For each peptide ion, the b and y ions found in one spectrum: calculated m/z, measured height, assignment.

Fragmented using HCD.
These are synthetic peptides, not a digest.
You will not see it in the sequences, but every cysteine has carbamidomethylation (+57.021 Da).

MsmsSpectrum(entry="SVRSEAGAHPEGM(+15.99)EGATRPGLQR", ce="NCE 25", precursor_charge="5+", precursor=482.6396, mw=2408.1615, productMz=[172.108, 175.119, 187.108, 280.145, 300.179, 303.178, 315.664, 319.186, 363.722, 393.523, 411.212, 414.246, 442.535, 448.223, 449.764, 478.275, 485.549, 504.556, 505.584, 542.797, 551.271, 559.283, 561.270, 570.336, 589.781, 593.957, 617.636, 630.321, 644.825, 663.299, 687.342, 709.346, 727.820, 756.331, 757.873, 758.379, 895.438], abundance=[9, 21, 19, 35, 11, 13, 36, 15, 29, 45, 43, 282, 61, 56, 528, 999, 99, 26, 71, 531, 21, 78, 67, 15, 883, 128, 83, 21, 20, 444, 22, 19, 31, 45, 51, 74, 28], label=["b3++", "y1", "b2", "b5++", "y8+++", "y2", "b6++", "y9+++", "y6++", "b12+++", "y11+++", "y7++", "b13+++", "b9++", "y8++", "y9++", "b14+++", "b15+++", "y14+++", "y10++", "y15+++", "b5", "b11++", "y5", "b12++", "y17+++", "y18+++", "b6", "y12++", "b13++", "b7", "y13++", "b14++", "b15++", "y14++", "b8", "b9"])

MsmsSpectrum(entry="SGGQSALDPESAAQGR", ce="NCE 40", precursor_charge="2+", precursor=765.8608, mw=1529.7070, productMz=[145.061, 175.119, 202.082, 232.140, 330.141, 360.199, 408.204, 417.173, 431.236, 488.210, 502.273, 589.305, 718.348, 815.401, 930.428, 1043.512, 1114.549, 1201.581], abundance=[96, 122, 51, 43, 62, 34, 13, 18, 39, 30, 36, 153, 25, 999, 110, 90, 59, 49], label=["b2", "y1", "b3", "y2", "b4", "y3", "y8++", "b5", "y4", "b6", "y5", "y6", "y7", "y8", "y9", "y10", "y11", "y12"])

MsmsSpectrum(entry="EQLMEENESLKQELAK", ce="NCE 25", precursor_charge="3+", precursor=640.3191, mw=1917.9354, productMz=[147.113, 218.150, 258.108, 331.234, 371.193, 458.777, 523.298, 580.320, 588.335, 644.841, 709.362, 716.430, 774.882, 831.424, 886.922, 895.454, 916.546], abundance=[16, 17, 137, 5, 39, 19, 19, 94, 15, 328, 979, 6, 999, 738, 17, 6, 20], label=["y1", "y2", "b2", "y3", "b3", "y8++", "y9++", "y10++", "y5", "y11++", "y12++", "y6", "y13++", "y14++", "b15++", "y15++", "y8"])

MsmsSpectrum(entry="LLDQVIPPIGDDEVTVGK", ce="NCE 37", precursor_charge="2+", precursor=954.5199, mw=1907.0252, productMz=[204.134, 227.175, 342.202, 404.250, 470.261, 569.329, 613.817, 632.361, 919.437, 1129.573, 1226.626], abundance=[98, 374, 231, 215, 257, 239, 185, 124, 202, 135, 999], label=["y2", "b2", "b3", "y4", "b4", "b5", "y12++", "y6", "y9", "y11", "y12"])

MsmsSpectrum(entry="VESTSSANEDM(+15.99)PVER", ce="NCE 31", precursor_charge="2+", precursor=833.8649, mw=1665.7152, productMz=[175.119, 229.118, 304.162, 316.150, 403.230, 417.198, 500.283, 503.219, 538.737, 582.253, 591.262, 625.770, 647.318, 662.299, 676.293, 719.809, 762.345, 784.331, 891.388, 905.385, 1005.431, 1076.468, 1163.500, 1250.532, 1351.579, 1438.611], abundance=[246, 846, 294, 314, 39, 59, 999, 25, 39, 34, 35, 43, 391, 37, 34, 80, 459, 49, 360, 37, 822, 490, 636, 560, 225, 357], label=["y1", "b2", "y2", "b3", "y3", "b4", "y4", "y8++", "y9++", "y10++", "b6", "y11++", "y5", "b7", "y12++", "y13++", "y6", "y14++", "y7", "b9", "y8", "y9", "y10", "y11", "y12", "y13"])

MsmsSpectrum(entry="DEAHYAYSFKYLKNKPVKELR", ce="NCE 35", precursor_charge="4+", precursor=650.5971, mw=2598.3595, productMz=[175.119, 245.077, 288.203, 316.114, 322.708, 371.235, 371.236, 417.246, 435.282, 453.173, 463.286, 492.303, 505.984, 545.341, 555.007, 556.351, 612.893, 616.236, 620.309, 638.372, 644.409, 662.051, 687.273, 694.425, 716.405, 741.462, 758.472, 762.092, 832.006, 850.337, 869.557, 875.522, 937.369, 957.054, 983.600, 992.573, 1074.104, 1111.695], abundance=[999, 324, 396, 22, 24, 427, 427, 105, 45, 268, 39, 59, 55, 298, 20, 212, 184, 185, 33, 49, 228, 55, 228, 331, 84, 770, 105, 49, 37, 86, 94, 66, 52, 21, 131, 48, 51, 45], label=["y1", "b2", "y2", "b3", "y5++", "y6++", "y9+++", "y3", "y7++", "b4", "y11+++", "y8++", "y12+++", "y4", "y13+++", "y9++", "y10++", "b5", "b15+++", "y15+++", "y5", "y16+++", "b6", "y11++", "y17+++", "y6", "y12++", "y18+++", "y13++", "b7", "y7", "y14++", "b8", "y15++", "y8", "y16++", "y17++", "y9"])

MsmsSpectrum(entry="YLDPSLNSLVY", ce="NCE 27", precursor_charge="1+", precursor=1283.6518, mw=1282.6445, productMz=[392.182, 489.234, 576.266, 595.309, 689.350, 708.393, 803.393, 890.425, 892.477, 1003.509, 1007.504, 1102.578], abundance=[57, 10, 60, 57, 352, 34, 306, 374, 492, 869, 97, 999], label=["b3", "b4", "b5", "y5", "b6", "y6", "b7", "b8", "y8", "b9", "y9", "b10"])

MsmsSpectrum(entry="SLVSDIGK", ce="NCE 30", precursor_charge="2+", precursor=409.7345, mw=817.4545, productMz=[147.113, 201.123, 204.134, 317.218, 387.224, 432.245, 519.277, 618.346, 731.430], abundance=[147, 437, 250, 212, 75, 98, 461, 999, 24], label=["y1", "b2", "y2", "y3", "b4", "y4", "y5", "y6", "y7"])

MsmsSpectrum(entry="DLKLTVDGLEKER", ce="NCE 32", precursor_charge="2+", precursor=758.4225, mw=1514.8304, productMz=[175.119, 229.118, 304.162, 357.213, 432.257, 470.297, 473.254, 523.777, 561.299, 571.345, 580.320, 644.367, 670.413, 674.383, 700.909, 731.405, 785.440, 846.432, 945.500, 1046.548, 1159.632, 1287.727], abundance=[160, 58, 30, 140, 97, 455, 9, 50, 45, 105, 72, 505, 49, 29, 196, 587, 56, 428, 372, 999, 633, 41], label=["y1", "b2", "y2", "b3", "y3", "b4", "y8++", "y9++", "y4", "b5", "y10++", "y11++", "b6", "y5", "y12++", "y6", "b7", "y7", "y8", "y9", "y10", "y11"])

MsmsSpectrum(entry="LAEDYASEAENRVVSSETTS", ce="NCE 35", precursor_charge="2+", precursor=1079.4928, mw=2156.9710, productMz=[106.050, 185.128, 207.098, 308.145, 314.171, 429.198, 592.261, 611.252, 663.298, 675.302, 965.490, 1079.533, 1208.575, 1279.612, 1349.597, 1408.655, 1448.665, 1495.687, 1547.734, 1566.724, 1634.766, 1729.787, 1844.814], abundance=[12, 999, 284, 84, 211, 428, 87, 32, 93, 29, 96, 335, 205, 367, 154, 198, 82, 434, 82, 272, 28, 59, 45], label=["y1", "b2", "y2", "y3", "b3", "b4", "b5", "y6", "b6", "b12++", "y9", "y10", "y11", "y12", "b12", "y13", "b13", "y14", "b14", "y15", "b15", "y16", "y17"])